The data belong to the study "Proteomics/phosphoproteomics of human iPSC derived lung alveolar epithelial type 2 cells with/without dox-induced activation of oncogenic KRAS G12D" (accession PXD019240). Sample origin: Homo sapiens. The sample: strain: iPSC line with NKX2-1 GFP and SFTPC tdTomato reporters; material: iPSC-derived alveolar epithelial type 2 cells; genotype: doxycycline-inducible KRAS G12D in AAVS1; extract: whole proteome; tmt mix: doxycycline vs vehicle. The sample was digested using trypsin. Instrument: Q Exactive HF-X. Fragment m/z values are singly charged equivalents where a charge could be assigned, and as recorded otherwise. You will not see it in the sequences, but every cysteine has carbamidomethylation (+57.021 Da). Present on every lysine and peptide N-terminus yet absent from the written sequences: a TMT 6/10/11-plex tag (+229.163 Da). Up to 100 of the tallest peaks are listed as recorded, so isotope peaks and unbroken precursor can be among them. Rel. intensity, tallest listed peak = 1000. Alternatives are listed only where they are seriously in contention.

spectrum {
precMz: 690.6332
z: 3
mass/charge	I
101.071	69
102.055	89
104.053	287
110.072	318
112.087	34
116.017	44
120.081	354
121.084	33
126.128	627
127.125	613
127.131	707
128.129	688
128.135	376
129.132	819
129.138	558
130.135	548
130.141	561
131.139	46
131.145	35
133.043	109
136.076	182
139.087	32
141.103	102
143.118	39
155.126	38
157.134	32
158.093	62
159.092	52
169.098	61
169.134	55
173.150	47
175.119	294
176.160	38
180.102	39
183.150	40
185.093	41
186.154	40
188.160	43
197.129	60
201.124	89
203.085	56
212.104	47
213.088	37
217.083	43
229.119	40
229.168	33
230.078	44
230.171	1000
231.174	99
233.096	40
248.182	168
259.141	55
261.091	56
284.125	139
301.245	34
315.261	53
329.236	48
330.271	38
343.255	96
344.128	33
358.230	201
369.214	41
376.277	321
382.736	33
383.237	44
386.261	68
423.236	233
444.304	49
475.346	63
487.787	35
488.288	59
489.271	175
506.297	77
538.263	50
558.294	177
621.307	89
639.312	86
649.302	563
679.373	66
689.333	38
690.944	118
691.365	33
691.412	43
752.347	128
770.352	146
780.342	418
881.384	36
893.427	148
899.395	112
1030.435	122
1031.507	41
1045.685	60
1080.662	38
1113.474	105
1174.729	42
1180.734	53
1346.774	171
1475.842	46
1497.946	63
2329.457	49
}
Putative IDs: {"QMCMIM[Oxidation]MEMTDFTR": "99%"}
Monoisotopic mass: 2068.8785 Da
Explained intensity: 72%
Bonds covered: 12 of 13
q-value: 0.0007
Precursor neutral mass: 2068.878 Da
Order not fixed by the main ion series: F12-T13
Peaks accounted for: 175.12 is y1, 423.24 is y3, 538.26 is y4, 639.31 is y5, 770.35 is y6, 899.40 is y7, 1030.44 is y8, 358.23 is b1, 489.27 is b2, 649.30 is b3, 780.34 is b4, 893.43 is b5, 158.09 is y1-NH3, 259.14 is y2-NH3, 752.35 is y6-H2O, 881.38 is y7-H2O, 1113.47 is y9-CH4SO, 621.31 is a3, 101.07 is immonium Q, 102.06 is immonium E, 104.05 is immonium M, 112.09 is immonium R-NH3, 120.08 is immonium F, 133.04 is immonium C(cam), 230.17 is whole tag, 126.13 is tag reporter, 127.13 is tag reporter, 127.13 is tag reporter, 128.13 is tag reporter, 128.14 is tag reporter, 129.13 is tag reporter, 129.14 is tag reporter, 130.14 is tag reporter, 130.14 is tag reporter, 131.14 is tag reporter, 131.15 is tag reporter, 121.08 is immonium F iso1, 231.17 is whole tag iso1